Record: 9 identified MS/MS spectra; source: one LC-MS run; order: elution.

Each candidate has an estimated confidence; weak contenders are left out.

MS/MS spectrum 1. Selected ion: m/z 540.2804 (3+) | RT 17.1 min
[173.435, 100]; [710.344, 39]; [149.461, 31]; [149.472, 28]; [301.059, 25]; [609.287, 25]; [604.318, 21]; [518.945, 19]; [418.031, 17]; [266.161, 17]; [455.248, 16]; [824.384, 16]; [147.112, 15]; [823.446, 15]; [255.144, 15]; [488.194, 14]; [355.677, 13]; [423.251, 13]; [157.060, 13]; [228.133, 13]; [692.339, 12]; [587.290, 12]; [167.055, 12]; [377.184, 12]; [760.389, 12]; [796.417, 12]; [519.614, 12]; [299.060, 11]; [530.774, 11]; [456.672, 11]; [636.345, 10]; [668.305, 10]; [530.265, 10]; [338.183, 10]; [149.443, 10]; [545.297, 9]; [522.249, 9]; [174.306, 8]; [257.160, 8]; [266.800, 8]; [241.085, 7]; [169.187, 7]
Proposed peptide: HKEISDIKQVM(ox)M(ox)K
Reliability: very likely, 90%
PTMs: oxidation on M11 and oxidation on M12
Cleavages seen: 5 of 12
From protein: 4-diphosphocytidyl-2-C-methyl-D-erythritol kinase (ispE, Q181G8)
Annotated peaks:
- 710.344: b6
- 604.318: y10-17(2+)
- 518.945: precursor-64(3+)
- 266.161: b2
- 455.248: y7(2+)
- 147.112: y1
- 355.677: b6(2+)
- 423.251: y7-64(2+)
- 692.339: b6-18
- 377.184: y3-64
- 796.417: y6
- 668.305: y5

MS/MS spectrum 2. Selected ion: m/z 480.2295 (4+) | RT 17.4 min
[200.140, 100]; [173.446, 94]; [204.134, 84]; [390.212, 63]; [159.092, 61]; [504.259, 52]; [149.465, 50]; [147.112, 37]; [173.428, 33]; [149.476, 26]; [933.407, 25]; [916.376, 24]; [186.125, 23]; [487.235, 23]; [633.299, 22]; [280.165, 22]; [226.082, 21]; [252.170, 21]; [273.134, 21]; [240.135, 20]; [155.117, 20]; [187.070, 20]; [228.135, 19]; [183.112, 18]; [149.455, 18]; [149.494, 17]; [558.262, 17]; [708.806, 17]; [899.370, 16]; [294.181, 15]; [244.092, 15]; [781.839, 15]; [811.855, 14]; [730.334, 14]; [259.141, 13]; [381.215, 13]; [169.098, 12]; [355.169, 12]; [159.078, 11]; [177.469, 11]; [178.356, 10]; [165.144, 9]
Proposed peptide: NIKEENEKGENENWGK
Reliability: near certain, 99%
PTMs: none
Cleavages seen: 8 of 15
From protein: Nad dependent epimerase/dehydratase family protein (CD630_36040, Q181K7)
Annotated peaks:
- 200.140: a2
- 204.134: y2
- 390.212: y3
- 159.092: Imm-W
- 504.259: y4
- 147.112: y1
- 933.407: y8
- 916.376: y8-17
- 186.125: y2-18
- 487.235: y4-17
- 633.299: y5
- 226.082: int(EN-18)
- 187.070: int(GE)
- 228.135: b2
- 708.806: y12-17(2+)
- 244.092: int(EN)
- 781.839: y13(2+)
- 159.078: int(GE-28)

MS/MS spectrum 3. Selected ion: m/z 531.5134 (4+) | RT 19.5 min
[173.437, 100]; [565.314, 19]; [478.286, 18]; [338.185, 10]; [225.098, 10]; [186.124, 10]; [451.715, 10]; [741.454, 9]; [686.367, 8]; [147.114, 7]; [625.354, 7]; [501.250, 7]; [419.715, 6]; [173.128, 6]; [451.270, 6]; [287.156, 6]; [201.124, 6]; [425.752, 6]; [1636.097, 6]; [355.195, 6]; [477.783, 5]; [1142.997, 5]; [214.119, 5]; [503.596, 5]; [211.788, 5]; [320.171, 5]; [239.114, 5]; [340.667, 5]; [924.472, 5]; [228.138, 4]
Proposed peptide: VTHINLNDNTVEGM(ox)RHEK
Reliability: very likely, 90%
PTMs: oxidation on M14
Cleavages seen: 7 of 17
From protein: Carbamoyl phosphate synthase small chain (carA, Q181J1)
Annotated peaks:
- 565.314: b5
- 338.185: b3
- 451.715: y7(2+)
- 147.114: y1
- 501.250: y8(2+)
- 419.715: y7-64(2+)
- 173.128: a2
- 451.270: b4
- 201.124: b2
- 320.171: b3-18

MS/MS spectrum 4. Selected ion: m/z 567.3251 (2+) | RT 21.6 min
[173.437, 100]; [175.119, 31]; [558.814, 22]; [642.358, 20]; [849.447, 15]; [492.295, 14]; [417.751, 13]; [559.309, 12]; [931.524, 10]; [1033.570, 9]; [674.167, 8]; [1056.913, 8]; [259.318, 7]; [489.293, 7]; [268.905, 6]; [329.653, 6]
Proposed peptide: KRLEDFVAR
Reliability: very likely, 90%
PTMs: none
Cleavages seen: 3 of 8
From protein: ABC-type transport system, ATP-binding protein (CD630_07850, Q189Y0)
Annotated peaks:
- 175.119: y1
- 558.814: precursor-17(2+)
- 642.358: b5
- 849.447: y7
- 492.295: y4

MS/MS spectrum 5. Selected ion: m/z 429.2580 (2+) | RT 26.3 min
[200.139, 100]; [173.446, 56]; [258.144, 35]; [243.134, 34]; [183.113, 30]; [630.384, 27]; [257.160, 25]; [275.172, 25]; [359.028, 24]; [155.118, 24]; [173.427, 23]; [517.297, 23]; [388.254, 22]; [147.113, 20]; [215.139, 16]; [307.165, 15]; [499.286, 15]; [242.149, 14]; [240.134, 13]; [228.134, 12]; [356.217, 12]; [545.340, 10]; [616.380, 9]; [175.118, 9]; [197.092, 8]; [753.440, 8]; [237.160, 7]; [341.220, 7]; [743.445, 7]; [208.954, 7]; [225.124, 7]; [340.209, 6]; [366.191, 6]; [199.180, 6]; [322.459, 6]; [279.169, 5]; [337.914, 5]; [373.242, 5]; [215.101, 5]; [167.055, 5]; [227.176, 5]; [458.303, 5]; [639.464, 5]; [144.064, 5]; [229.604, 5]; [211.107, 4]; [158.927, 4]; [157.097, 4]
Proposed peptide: NLLEIQK
Reliability: very likely, 95%
PTMs: none
Cleavages seen: 5 of 6
Annotated peaks:
- 200.139: a2
- 258.144: y2-17
- 630.384: y5
- 257.160: y2-18
- 275.172: y2
- 517.297: y4
- 388.254: y3
- 147.113: y1
- 499.286: y4-18
- 228.134: b2
- 356.217: int(LLE)
- 341.220: b3
- 211.107: b2-17

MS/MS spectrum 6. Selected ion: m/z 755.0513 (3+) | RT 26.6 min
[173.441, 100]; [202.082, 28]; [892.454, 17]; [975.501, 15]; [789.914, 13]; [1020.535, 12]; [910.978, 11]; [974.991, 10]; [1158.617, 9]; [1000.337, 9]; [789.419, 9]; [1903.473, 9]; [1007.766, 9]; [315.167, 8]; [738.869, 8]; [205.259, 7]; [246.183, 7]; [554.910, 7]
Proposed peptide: SNLEELYKEHKEDNLVFR
Reliability: very likely, 90%
PTMs: none
Cleavages seen: 3 of 17
From protein: Hydrolase (CD630_20080, Q187X6)
Annotated peaks:
- 202.082: b2
- 892.454: y7
- 975.501: y15(2+) 13C
- 974.991: y15(2+)
- 315.167: b3

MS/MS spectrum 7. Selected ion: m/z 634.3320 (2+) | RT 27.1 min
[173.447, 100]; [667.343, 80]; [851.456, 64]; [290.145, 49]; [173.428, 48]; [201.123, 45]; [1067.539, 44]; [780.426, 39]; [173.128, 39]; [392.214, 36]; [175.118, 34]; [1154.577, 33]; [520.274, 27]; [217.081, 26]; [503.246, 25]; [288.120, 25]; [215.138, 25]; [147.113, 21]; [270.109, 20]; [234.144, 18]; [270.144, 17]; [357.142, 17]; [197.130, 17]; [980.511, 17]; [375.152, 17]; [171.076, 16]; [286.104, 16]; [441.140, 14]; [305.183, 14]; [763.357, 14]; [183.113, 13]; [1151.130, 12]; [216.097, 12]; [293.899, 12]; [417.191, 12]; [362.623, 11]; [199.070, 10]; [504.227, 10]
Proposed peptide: ISSEALFQSASK
Reliability: near certain, 99%
PTMs: none
Cleavages seen: 11 of 11
From protein: Type III pantothenate kinase (coaX, Q181F7)
Annotated peaks:
- 667.343: y6
- 851.456: y8
- 201.123: b2
- 1067.539: y10
- 780.426: y7
- 173.128: a2
- 392.214: y4
- 1154.577: y11
- 520.274: y5
- 217.081: int(SE)
- 503.246: y5-17
- 288.120: int(SEA)
- 147.113: y1
- 270.109: int(SEA-18)
- 234.144: y2
- 270.144: b3-18
- 980.511: y9
- 375.152: int(SSEA)
- 305.183: y3
- 183.113: b2-18
- 216.097: int(QS)
- 199.070: int(SE-18)

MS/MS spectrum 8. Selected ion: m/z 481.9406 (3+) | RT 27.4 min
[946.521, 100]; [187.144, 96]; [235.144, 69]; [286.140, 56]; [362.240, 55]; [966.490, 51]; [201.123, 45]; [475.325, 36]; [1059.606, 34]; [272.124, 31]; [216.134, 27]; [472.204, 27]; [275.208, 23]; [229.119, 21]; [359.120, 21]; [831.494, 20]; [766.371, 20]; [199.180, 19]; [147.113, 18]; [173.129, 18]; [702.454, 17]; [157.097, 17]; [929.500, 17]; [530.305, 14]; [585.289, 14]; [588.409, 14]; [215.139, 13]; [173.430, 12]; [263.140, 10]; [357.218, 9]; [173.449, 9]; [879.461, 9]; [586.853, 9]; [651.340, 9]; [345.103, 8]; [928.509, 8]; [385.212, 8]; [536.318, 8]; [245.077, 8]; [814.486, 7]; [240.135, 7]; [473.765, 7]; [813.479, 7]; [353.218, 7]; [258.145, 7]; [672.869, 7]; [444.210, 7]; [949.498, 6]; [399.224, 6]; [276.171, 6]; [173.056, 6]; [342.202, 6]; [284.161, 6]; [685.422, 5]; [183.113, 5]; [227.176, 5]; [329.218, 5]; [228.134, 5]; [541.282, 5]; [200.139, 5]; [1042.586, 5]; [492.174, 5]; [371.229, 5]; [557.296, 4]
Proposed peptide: VGDLIDENLISKK
Reliability: near certain, 99%
PTMs: none
Cleavages seen: 12 of 12
From protein: Transcription antiterminator, PTS operon regulator (CD630_30310, Q184L9)
Annotated peaks:
- 946.521: y8
- 286.140: int(GDL)
- 362.240: y3
- 475.325: y4
- 1059.606: y9
- 272.124: b3
- 472.204: int(IDEN)
- 275.208: y2
- 359.120: int(DEN)
- 831.494: y7
- 147.113: y1
- 702.454: y6
- 157.097: b2
- 929.500: y8-17
- 530.305: y9(2+)
- 588.409: y5
- 586.853: y10(2+)
- 928.509: y8-18
- 385.212: b4
- 814.486: y7-18 13C
- 473.765: y8(2+)
- 813.479: y7-18
- 672.869: y12(2+)
- 399.224: int(GDLI)
- 342.202: int(DLI)
- 685.422: y6-17
- 329.218: int(ISK)
- 1042.586: y9-17

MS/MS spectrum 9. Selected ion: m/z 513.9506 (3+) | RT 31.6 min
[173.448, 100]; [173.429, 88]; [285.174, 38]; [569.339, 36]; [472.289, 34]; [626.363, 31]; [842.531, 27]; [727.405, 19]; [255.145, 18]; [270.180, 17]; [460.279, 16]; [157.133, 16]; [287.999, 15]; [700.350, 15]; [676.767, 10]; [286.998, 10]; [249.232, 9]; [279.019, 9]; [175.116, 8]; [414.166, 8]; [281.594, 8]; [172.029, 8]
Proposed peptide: VGILDSDITGPSIPR
Reliability: near certain, 99%
PTMs: none
Cleavages seen: 7 of 14
From protein: Iron-sulfur cluster carrier protein (CD630_17300, Q186T9)
Annotated peaks:
- 285.174: y5(2+)
- 569.339: y5
- 472.289: y4
- 626.363: y6
- 727.405: y7
- 255.145: y2-17
- 270.180: b3
- 700.350: b7
- 175.116: y1

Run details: The biological material was derived from Clostridioides difficile 630. RNA-binding proteins of Clostridium difficile strain 630 were captured from cell lysate with biotinylated bait RNAs on streptavidin beads and identified by mass spectrometry. Recorded for this sample: strain: 630; material: cell lysate; extract: RNA-bait pull-down eluate (streptavidin beads). Protease used: trypsin. Mass spectrometer Orbitrap Fusion, fragmentation HCD.